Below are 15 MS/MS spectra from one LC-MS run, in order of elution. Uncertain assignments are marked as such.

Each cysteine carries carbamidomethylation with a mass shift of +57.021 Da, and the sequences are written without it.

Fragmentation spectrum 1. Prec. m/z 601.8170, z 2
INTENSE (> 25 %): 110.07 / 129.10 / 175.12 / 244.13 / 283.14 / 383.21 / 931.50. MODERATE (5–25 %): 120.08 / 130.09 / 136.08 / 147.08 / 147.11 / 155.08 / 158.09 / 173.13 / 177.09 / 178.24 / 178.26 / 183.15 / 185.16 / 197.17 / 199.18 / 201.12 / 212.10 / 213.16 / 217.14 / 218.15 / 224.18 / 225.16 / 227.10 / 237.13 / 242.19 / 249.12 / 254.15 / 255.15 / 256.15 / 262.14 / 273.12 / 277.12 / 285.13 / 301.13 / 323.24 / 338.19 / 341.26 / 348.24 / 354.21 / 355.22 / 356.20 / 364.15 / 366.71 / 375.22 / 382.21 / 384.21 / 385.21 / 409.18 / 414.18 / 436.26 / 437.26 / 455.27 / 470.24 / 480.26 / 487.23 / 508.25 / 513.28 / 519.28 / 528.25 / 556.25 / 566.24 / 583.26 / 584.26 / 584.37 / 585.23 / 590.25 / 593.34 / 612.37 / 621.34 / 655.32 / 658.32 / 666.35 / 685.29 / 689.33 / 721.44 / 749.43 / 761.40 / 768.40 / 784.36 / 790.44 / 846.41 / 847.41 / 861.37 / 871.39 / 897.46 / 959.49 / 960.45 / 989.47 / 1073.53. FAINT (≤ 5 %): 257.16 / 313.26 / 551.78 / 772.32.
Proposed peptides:
1) VLADHFGSLDK picked at isotope +1: high, 90%
Explained peaks: 147.11 y1; 262.14 y2; 375.22 y3; 519.28 y5; 666.35 y6; 989.47 y9; 551.78 y10++; 213.16 b2; 129.10 y1-H2O; 130.09 y1-NH3; 244.13 y2-H2O; 185.16 a2; 110.07 immonium H; 120.08 immonium F

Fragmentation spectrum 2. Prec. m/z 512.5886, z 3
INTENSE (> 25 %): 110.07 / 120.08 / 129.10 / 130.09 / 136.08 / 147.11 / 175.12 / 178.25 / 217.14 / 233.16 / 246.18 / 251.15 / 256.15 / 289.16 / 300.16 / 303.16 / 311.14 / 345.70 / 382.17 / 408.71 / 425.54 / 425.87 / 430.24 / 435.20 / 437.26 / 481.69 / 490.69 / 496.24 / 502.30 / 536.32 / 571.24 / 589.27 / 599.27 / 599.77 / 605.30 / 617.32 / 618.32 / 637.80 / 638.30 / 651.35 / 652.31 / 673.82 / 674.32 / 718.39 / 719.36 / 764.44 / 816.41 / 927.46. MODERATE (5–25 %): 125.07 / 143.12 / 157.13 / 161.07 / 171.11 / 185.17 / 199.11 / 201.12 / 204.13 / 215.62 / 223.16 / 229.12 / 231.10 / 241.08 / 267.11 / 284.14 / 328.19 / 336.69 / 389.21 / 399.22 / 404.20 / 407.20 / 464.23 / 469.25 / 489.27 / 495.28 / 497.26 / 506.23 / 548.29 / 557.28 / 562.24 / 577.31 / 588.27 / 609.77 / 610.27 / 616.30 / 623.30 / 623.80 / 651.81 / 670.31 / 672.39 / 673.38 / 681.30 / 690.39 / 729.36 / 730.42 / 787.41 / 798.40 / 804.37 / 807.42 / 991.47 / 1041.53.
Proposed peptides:
1) FLPWGM(ox)DGGKPGTR picked at isotope +1: high, 90%
Explained peaks: 175.12 y1; 430.24 y4; 215.62 y4++; 336.69 y7++; 787.41 y8; 991.47 y10; 496.24 y10++; 589.27 y11++; 637.80 y12++; 425.54 y12+++; 927.46 y10-CH4SO; 464.23 y10-CH4SO++; 557.28 y11-CH4SO++; 233.16 a2; 120.08 immonium F; 425.87 y12+++ isotope; 638.30 y12++ isotope

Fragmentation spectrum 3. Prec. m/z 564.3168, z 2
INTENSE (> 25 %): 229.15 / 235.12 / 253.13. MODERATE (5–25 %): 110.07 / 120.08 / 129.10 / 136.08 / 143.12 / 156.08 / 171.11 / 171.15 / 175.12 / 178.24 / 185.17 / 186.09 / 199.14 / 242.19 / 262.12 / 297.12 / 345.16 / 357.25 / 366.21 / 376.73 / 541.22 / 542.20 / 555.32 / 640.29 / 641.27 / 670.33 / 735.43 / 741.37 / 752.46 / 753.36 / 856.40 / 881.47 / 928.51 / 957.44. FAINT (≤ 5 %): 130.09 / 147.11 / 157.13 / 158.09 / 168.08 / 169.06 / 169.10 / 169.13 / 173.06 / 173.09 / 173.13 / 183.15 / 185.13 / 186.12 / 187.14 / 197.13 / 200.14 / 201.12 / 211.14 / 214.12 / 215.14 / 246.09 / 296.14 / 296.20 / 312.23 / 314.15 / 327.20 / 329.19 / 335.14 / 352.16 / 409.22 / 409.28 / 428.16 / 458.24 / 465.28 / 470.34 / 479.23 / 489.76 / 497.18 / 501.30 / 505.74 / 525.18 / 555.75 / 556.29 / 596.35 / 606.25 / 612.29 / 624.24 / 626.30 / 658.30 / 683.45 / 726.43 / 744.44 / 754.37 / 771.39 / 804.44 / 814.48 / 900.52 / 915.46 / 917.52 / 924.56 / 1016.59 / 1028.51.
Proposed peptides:
1) QGQMNVLKPL: very high, 99%
Explained peaks: 229.15 y2; 357.25 y3; 470.34 y4; 683.45 y6; 814.48 y7; 186.09 b2; 314.15 b3; 658.30 b6; 771.39 b7; 211.14 y2-H2O; 168.08 b2-H2O; 169.06 b2-NH3; 296.14 b3-H2O; 297.12 b3-NH3; 428.16 b4-NH3; 541.22 b5-H2O; 542.20 b5-NH3; 640.29 b6-H2O; 641.27 b6-NH3; 881.47 b8-H2O; 489.76 b9-H2O++; 158.09 a2; 555.32 precursor-H2O++; 327.20 internal-NVL; 345.16 internal-MNV; 458.24 internal-MNVL

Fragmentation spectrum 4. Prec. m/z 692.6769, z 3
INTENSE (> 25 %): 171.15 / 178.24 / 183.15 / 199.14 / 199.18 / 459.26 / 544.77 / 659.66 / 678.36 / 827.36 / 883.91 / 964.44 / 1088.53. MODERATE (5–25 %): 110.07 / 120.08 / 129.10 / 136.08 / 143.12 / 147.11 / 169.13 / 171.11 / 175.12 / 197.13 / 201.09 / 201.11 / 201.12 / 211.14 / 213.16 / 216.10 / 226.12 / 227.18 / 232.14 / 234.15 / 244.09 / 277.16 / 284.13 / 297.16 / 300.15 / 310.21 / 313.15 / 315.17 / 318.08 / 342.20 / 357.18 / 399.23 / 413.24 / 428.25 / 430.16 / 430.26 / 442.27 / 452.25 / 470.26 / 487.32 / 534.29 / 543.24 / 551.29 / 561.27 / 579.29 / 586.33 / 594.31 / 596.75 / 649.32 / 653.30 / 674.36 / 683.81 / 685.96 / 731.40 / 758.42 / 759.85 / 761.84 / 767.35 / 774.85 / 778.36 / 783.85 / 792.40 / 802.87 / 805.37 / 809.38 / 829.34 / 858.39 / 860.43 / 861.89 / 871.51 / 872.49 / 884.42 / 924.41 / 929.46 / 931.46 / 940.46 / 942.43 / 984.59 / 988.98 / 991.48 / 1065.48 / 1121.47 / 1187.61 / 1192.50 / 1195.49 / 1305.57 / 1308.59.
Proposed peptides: no peptide assigned

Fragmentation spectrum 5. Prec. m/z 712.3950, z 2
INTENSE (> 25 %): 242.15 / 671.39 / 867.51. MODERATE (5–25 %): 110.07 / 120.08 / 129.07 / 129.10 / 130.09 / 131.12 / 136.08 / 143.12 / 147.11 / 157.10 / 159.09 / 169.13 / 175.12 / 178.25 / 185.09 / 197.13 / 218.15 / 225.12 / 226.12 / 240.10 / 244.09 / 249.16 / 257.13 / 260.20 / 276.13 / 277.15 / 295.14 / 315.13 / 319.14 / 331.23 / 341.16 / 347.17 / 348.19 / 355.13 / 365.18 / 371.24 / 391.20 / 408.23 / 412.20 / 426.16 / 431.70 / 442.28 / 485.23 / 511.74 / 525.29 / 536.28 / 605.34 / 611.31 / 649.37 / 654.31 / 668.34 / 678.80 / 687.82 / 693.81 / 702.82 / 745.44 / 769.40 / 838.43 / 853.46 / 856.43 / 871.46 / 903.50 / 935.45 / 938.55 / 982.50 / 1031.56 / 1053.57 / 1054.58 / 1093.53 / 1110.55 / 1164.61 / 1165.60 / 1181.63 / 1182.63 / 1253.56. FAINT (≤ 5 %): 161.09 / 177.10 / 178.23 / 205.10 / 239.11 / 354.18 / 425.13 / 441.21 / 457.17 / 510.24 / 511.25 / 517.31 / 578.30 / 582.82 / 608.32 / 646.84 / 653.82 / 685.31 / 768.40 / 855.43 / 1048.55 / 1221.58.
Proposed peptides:
1) LQQDAPVPGWALK picked at isotope +1: very high, 99%
Explained peaks: 147.11 y1; 260.20 y2; 331.23 y3; 517.31 y4; 671.39 y6; 867.51 y8; 938.55 y9; 1053.57 y10; 1181.63 y11; 242.15 b2; 485.23 b4; 129.10 y1-H2O; 130.09 y1-NH3; 1164.61 y11-NH3; 646.84 y12-NH3++; 225.12 b2-NH3; 315.13 internal-QDA; 341.16 internal-PGW; 412.20 internal-PGWA; 608.32 internal-PVPGWA; 159.09 immonium W; 1054.58 y10 isotope; 1182.63 y11 isotope

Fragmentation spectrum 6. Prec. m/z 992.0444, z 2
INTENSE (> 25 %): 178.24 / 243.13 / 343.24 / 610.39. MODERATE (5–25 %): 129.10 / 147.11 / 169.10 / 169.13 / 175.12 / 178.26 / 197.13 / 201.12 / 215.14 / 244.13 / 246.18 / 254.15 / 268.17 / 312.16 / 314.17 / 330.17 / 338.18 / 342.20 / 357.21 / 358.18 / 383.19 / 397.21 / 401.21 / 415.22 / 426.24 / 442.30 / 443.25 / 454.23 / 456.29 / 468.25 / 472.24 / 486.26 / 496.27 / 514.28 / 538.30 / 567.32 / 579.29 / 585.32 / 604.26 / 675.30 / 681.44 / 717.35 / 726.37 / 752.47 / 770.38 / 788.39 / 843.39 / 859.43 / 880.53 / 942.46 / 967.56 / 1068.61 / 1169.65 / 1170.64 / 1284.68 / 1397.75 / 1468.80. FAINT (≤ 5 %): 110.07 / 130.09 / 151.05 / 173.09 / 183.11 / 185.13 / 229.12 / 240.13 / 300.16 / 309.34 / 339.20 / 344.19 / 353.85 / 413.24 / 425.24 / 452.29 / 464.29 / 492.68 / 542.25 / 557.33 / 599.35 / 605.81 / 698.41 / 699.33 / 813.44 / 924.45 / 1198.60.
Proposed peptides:
1) LEVTAALDTTSGAAAPAVPVK picked at isotope +1: very high, 99%
Explained peaks: 147.11 y1; 246.18 y2; 343.24 y3; 442.30 y4; 610.39 y6; 681.44 y7; 752.47 y8; 880.53 y10; 967.56 y11; 1068.61 y12; 1169.65 y13; 1284.68 y14; 1397.75 y15; 1468.80 y16; 243.13 b2; 342.20 b3; 443.25 b4; 514.28 b5; 585.32 b6; 698.41 b7; 813.44 b8; 129.10 y1-H2O; 130.09 y1-NH3; 425.24 b4-H2O; 496.27 b5-H2O; 567.32 b6-H2O; 215.14 a2; 557.33 a6; 169.10 internal-AP; 169.13 internal-VP-CO; 173.09 internal-TA; 183.11 internal-VT-H2O; 185.13 internal-AL; 197.13 internal-VP; 201.12 internal-VT; 229.12 internal-EV; 240.13 internal-AAP; 244.13 internal-TAA; 268.17 internal-PAV; 300.16 internal-ALD; 312.16 internal-EVT-H2O; 330.17 internal-EVT; 339.20 internal-APAV; 357.21 internal-TAAL; 401.21 internal-EVTA; 464.29 internal-PAVPV

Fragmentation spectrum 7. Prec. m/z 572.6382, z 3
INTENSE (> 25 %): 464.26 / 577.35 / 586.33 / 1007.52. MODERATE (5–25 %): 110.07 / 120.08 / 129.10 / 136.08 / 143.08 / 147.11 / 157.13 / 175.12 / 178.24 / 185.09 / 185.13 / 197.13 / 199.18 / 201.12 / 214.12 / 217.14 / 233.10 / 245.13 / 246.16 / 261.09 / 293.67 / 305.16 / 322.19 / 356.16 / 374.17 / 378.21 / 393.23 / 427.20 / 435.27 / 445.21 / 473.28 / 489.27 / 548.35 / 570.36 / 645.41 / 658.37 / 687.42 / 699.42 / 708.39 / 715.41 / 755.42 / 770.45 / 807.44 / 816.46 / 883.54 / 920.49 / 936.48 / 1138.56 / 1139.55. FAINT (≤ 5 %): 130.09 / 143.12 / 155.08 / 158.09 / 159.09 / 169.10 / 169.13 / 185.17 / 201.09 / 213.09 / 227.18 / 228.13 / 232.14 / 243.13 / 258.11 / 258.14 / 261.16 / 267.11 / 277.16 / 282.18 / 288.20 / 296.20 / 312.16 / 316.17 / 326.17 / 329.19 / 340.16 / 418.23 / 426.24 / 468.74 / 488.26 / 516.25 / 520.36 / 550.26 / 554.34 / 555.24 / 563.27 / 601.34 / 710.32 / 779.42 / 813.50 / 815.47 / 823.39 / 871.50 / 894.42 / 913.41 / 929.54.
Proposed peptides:
1) ILAHISGDEAMIAAFR picked at isotope +1: very high, 99%
Explained peaks: 175.12 y1; 322.19 y2; 393.23 y3; 464.26 y4; 577.35 y5; 708.39 y6; 779.42 y7; 227.18 b2; 435.27 b4; 548.35 b5; 807.44 b8; 936.48 b9; 468.74 b9++; 1007.52 b10; 1138.56 b11; 158.09 y1-NH3; 305.16 y2-NH3; 199.18 a2; 520.36 a5; 258.14 internal-ISG; 316.17 internal-AMI; 445.21 internal-EAMI; 110.07 immonium H; 120.08 immonium F

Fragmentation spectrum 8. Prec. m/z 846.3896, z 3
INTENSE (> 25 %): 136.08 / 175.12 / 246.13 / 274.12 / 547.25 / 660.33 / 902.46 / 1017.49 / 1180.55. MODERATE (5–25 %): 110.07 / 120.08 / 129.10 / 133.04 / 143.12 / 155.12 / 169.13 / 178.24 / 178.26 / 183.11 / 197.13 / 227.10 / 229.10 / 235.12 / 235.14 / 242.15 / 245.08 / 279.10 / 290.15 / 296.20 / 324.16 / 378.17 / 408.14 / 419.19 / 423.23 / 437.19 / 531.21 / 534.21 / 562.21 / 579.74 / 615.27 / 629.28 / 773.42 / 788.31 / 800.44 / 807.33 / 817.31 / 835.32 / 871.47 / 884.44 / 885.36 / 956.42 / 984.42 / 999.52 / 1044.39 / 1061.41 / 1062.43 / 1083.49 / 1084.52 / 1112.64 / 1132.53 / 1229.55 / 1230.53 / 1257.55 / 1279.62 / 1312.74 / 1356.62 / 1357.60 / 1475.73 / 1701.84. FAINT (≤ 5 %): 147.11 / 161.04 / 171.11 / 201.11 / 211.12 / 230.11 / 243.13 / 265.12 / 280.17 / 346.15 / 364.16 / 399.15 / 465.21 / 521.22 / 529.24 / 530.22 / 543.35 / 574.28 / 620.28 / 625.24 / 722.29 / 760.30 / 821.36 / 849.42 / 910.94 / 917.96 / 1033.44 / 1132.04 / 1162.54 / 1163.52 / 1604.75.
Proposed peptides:
1) CLYCTHPEPVVYDELLQEDR picked at isotope +1: very high, 99%
Explained peaks: 175.12 y1; 290.15 y2; 419.19 y3; 547.25 y4; 660.33 y5; 773.42 y6; 902.46 y7; 1017.49 y8; 1180.55 y9; 1279.62 y10; 1475.73 y12; 1701.84 y14; 1132.04 y18++; 274.12 b2; 437.19 b3; 835.32 b6; 1061.41 b8; 531.21 b8++; 579.74 b9++; 1257.55 b10; 629.28 b10++; 1356.62 b11; 529.24 y4-H2O; 530.22 y4-NH3; 265.12 y4-H2O++; 884.44 y7-H2O; 1162.54 y9-H2O; 1163.52 y9-NH3; 910.94 y15-H2O++; 817.31 b6-H2O; 620.28 b10-H2O++; 133.04 a1; 246.13 a2; 807.33 a6; 1229.55 a10; 169.13 internal-PV-CO; 197.13 internal-PV; 227.10 internal-PE; 235.12 internal-HP; 242.15 internal-LQ; 243.13 internal-EL; 245.08 internal-DE; 279.10 internal-YD; 296.20 internal-PVV; 324.16 internal-PEP; 346.15 internal-HPE-H2O; 364.16 internal-HPE; 378.17 internal-VYD; 399.15 internal-CTH; 408.14 internal-YDE; 423.23 internal-PEPV; 562.21 internal-YCTH; 110.07 immonium H; 136.08 immonium Y; 1132.53 y18++ isotope

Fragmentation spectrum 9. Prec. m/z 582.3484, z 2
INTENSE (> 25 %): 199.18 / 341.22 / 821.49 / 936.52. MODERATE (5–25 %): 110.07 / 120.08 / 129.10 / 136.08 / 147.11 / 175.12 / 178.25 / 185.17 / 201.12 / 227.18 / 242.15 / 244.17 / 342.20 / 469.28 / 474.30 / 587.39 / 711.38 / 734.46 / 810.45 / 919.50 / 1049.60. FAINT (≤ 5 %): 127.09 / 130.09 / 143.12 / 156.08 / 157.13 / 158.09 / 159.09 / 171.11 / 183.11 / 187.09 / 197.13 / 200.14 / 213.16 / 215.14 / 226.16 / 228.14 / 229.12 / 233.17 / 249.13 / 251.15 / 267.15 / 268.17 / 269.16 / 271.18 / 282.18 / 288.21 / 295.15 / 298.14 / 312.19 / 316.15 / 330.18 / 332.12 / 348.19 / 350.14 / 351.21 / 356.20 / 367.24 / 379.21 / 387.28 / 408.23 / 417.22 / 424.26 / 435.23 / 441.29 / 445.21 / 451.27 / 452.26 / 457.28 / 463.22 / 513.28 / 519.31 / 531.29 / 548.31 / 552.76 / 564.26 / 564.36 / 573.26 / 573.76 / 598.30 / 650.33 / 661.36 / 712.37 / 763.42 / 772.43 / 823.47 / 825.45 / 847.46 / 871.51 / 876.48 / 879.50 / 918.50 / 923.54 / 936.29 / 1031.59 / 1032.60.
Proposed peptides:
1) ILDSFISVIR picked at isotope +1: very high, 99%
Explained peaks: 175.12 y1; 288.21 y2; 387.28 y3; 474.30 y4; 587.39 y5; 734.46 y6; 821.49 y7; 936.52 y8; 1049.60 y9; 227.18 b2; 342.20 b3; 158.09 y1-NH3; 271.18 y2-NH3; 457.28 y4-NH3; 918.50 y8-H2O; 919.50 y8-NH3; 1031.59 y9-H2O; 199.18 a2; 183.11 internal-IS-H2O; 185.17 internal-VI-CO; 201.12 internal-IS; 213.16 internal-VI; 229.12 internal-LD; 298.14 internal-LDS-H2O; 316.15 internal-LDS; 330.18 internal-SFI-H2O; 348.19 internal-SFI; 463.22 internal-LDSF; 120.08 immonium F; 1032.60 y9-H2O isotope

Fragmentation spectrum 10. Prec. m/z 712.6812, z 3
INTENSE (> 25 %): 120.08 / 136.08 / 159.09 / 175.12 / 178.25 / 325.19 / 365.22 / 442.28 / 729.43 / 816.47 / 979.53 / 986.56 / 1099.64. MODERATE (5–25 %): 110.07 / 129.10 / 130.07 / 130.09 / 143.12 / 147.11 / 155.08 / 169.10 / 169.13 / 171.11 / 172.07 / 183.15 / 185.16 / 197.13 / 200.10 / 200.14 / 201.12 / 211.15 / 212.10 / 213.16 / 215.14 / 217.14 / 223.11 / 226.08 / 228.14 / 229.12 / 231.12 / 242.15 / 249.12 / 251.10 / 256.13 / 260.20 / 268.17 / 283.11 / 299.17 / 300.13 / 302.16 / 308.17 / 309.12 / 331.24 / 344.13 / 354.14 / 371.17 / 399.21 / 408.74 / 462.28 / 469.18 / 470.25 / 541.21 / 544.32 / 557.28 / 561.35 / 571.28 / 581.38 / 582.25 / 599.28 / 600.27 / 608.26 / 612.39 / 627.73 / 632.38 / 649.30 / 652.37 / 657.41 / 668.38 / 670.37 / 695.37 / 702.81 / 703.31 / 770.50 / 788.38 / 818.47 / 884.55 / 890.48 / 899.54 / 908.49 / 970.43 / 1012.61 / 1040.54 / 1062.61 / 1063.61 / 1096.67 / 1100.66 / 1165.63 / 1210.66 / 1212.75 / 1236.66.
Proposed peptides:
1) GNQADIQGDAWYSPAVMALK picked at isotope +1: very high, 99%
Explained peaks: 147.11 y1; 260.20 y2; 331.24 y3; 462.28 y4; 561.35 y5; 632.38 y6; 729.43 y7; 365.22 y7++; 816.47 y8; 408.74 y8++; 979.53 y9; 1236.66 y11; 172.07 b2; 300.13 b3; 371.17 b4; 599.28 b6; 970.43 b10; 129.10 y1-H2O; 130.09 y1-NH3; 544.32 y5-NH3; 283.11 b3-NH3; 354.14 b4-NH3; 582.25 b6-NH3; 571.28 a6; 256.13 internal-SPA; 268.17 internal-PAV; 299.17 internal-IQG; 302.16 internal-AVM; 399.21 internal-PAVM; 470.25 internal-PAVMA; 136.08 immonium Y; 159.09 immonium W

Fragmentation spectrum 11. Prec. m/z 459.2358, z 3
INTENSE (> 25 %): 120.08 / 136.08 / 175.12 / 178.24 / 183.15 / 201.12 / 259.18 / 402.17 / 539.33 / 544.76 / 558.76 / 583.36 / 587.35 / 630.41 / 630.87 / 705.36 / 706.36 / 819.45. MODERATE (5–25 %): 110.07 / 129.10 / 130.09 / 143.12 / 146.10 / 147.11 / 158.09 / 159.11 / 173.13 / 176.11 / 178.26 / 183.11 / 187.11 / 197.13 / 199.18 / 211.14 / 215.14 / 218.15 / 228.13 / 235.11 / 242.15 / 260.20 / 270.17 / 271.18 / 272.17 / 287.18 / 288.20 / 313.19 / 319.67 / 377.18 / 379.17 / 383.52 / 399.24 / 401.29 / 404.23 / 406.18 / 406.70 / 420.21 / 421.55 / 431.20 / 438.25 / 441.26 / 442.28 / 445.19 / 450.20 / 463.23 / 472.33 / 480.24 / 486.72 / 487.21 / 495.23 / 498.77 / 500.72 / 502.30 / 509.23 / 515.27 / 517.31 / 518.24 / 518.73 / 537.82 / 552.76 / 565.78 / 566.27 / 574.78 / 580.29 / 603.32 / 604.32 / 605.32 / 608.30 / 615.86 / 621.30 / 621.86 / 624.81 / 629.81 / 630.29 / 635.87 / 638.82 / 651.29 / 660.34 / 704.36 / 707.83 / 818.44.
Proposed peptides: no confident match

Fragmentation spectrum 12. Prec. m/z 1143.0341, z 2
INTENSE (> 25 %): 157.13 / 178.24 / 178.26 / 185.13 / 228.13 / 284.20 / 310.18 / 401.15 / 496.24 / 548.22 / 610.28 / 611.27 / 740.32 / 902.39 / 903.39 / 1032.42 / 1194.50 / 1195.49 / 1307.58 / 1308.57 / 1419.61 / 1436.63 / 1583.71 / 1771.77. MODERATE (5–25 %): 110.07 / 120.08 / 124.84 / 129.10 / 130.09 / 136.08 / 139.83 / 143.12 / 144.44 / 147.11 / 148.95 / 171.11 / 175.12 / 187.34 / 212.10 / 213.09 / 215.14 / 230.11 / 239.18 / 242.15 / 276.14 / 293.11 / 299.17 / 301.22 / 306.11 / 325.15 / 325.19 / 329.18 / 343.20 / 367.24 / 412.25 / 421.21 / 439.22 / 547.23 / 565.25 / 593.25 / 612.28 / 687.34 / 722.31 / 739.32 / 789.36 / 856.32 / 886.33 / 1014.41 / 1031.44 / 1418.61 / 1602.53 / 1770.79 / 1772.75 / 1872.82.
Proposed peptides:
1) LAVQTGMFQLYEYEN(deam)GEYK picked at isotope +1: high, 90%
Explained peaks: 147.11 y1; 310.18 y2; 439.22 y3; 496.24 y4; 611.27 y5; 740.32 y6; 903.39 y7; 1032.42 y8; 1195.49 y9; 1308.57 y10; 1436.63 y11; 1583.71 y12; 1771.77 y14; 1872.82 y15; 185.13 b2; 284.20 b3; 412.25 b4; 129.10 y1-H2O; 130.09 y1-NH3; 421.21 y3-H2O; 593.25 y5-H2O; 722.31 y6-H2O; 1014.41 y8-H2O; 1418.61 y11-H2O; 1419.61 y11-NH3; 1770.79 b15-H2O; 157.13 a2; 143.12 internal-AV-CO; 171.11 internal-AV; 212.10 internal-QT-H2O; 228.13 internal-VQ; 230.11 internal-QT; 242.15 internal-QL; 276.14 internal-FQ; 293.11 internal-YE; 299.17 internal-AVQ; 329.18 internal-VQT; 120.08 immonium F; 136.08 immonium Y

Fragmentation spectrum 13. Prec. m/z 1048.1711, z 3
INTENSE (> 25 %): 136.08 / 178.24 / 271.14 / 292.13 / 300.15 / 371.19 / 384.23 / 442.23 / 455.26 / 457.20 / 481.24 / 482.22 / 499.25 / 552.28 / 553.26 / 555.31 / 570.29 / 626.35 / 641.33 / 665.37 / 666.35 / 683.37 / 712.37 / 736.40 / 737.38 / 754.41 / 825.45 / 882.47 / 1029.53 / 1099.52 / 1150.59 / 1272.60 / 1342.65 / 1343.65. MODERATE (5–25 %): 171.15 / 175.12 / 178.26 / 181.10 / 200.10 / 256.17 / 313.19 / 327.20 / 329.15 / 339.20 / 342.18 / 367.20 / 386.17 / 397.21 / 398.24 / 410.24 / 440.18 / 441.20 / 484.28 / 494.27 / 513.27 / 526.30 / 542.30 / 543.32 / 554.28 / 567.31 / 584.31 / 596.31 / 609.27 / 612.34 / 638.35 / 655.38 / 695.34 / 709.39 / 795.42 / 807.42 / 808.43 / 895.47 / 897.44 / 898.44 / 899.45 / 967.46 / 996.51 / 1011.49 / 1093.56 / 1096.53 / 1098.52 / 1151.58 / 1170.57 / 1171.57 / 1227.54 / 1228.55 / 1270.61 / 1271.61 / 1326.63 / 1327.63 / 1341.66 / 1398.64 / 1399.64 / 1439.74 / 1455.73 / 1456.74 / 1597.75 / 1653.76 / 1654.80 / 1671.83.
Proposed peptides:
1) IPDDLGTAVNVQTMAFGNM(ox)GPTSGTGVAFTR picked at isotope +1: moderate, 70%
2) IPDDLGTAVNVQTM(ox)AFGNMGPTSGTGVAFTR picked at isotope +1: very low, 15%
3) other: very low, 15%
Explained peaks for the leading candidate: 175.12 y1; 494.27 y4; 808.43 y8; 895.47 y9; 1093.56 y11; 1150.59 y12; 441.20 b4; 554.28 b5; 882.47 b9; 996.51 b10; 1455.73 b14; 367.20 y7-H2O++; 1597.75 y16-H2O; 1171.57 y23-NH3++; 1342.65 y27-NH3++; 1399.64 y28-H2O++; 1456.74 b14 isotope

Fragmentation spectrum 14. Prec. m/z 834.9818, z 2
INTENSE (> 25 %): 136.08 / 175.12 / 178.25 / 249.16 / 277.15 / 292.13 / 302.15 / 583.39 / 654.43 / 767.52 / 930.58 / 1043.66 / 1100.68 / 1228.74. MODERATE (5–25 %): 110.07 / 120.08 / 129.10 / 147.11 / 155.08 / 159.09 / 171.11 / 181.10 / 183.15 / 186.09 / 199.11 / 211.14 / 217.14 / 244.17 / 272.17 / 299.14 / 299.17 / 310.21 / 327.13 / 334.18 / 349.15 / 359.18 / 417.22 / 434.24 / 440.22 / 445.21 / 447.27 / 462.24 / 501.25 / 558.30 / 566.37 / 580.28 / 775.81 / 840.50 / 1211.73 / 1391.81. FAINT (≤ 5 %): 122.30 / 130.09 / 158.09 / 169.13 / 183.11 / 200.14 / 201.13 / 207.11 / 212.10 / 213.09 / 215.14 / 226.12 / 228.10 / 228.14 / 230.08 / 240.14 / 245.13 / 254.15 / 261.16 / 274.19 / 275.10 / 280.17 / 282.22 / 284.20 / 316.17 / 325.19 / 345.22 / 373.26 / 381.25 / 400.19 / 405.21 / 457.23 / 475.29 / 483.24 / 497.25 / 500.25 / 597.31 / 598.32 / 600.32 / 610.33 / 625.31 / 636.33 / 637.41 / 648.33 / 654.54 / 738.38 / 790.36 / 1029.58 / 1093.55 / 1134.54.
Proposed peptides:
1) LYYQGLYLAPIVVR picked at isotope +1: very high, 99%
Explained peaks: 175.12 y1; 274.19 y2; 583.39 y5; 654.43 y6; 767.52 y7; 930.58 y8; 1043.66 y9; 1100.68 y10; 1228.74 y11; 1391.81 y12; 277.15 b2; 625.31 b5; 738.38 b6; 158.09 y1-NH3; 566.37 y5-NH3; 249.16 a2; 171.11 internal-GL; 183.15 internal-PI-CO; 186.09 internal-QG; 211.14 internal-PI; 292.13 internal-YQ; 299.14 internal-YY-CO; 299.17 internal-QGL; 310.21 internal-PIV; 327.13 internal-YY; 334.18 internal-GLY; 349.15 internal-YQG; 381.25 internal-APIV; 462.24 internal-YQGL; 136.08 immonium Y

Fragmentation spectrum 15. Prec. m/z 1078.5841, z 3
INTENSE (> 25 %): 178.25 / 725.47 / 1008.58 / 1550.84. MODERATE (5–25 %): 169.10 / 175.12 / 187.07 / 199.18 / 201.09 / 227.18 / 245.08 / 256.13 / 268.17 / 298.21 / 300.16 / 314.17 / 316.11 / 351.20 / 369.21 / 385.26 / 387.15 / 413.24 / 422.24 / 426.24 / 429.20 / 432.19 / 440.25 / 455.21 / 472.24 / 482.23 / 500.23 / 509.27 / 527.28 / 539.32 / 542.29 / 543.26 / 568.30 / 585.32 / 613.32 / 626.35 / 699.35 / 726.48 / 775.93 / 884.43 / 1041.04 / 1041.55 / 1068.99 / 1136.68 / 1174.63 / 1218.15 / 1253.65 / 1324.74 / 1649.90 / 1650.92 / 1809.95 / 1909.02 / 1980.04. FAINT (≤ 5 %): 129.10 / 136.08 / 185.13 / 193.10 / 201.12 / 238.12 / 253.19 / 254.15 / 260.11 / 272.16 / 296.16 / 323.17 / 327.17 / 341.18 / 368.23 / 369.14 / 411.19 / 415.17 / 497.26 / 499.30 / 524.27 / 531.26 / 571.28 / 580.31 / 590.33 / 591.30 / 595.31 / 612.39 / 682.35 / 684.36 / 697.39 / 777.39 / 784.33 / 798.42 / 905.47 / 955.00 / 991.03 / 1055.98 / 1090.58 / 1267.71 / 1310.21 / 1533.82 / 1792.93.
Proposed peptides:
1) LLADEAIASPAVTAVCVPEGMKPADIINPLR picked at isotope +2: very high, 99%
Explained peaks: 175.12 y1; 385.26 y3; 499.30 y4; 612.39 y5; 725.47 y6; 1008.58 y9; 1136.68 y10; 1267.71 y11; 1324.74 y12; 1550.84 y14; 775.93 y14++; 1649.90 y15; 1809.95 y16; 905.47 y16++; 1909.02 y17; 955.00 y17++; 1980.04 y18; 1041.04 y19++; 1090.58 y20++; 1174.63 y22++; 1218.15 y23++; 1253.65 y24++; 1310.21 y25++; 227.18 b2; 298.21 b3; 413.24 b4; 542.29 b5; 613.32 b6; 368.23 y3-NH3; 1533.82 y14-NH3; 1792.93 y16-NH3; 524.27 b5-H2O; 595.31 b6-H2O; 199.18 a2; 585.32 a6; 169.10 internal-PA; 185.13 internal-LA; 187.07 internal-AD; 201.09 internal-EA; 201.12 internal-VT; 238.12 internal-ASP-H2O; 245.08 internal-DE; 254.15 internal-IAS-H2O; 256.13 internal-ASP; 260.11 internal-VC; 268.17 internal-PAV; 272.16 internal-IAS; 296.16 internal-EAI-H2O; 300.16 internal-LAD; 314.17 internal-EAI; 316.11 internal-ADE; 327.17 internal-ASPA; 387.15 internal-ADEA; 415.17 internal-PEGM; 429.20 internal-LADE; 432.19 internal-TAVC; 440.25 internal-PAVTA; 539.32 internal-PAVTAV

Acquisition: The sample was obtained from Moorella thermoacetica ATCC 39073. Experimental condition: strain: ATCC 39073. Protease used: trypsin. Instrument = Orbitrap Fusion Lumos; fragmentation = HCD.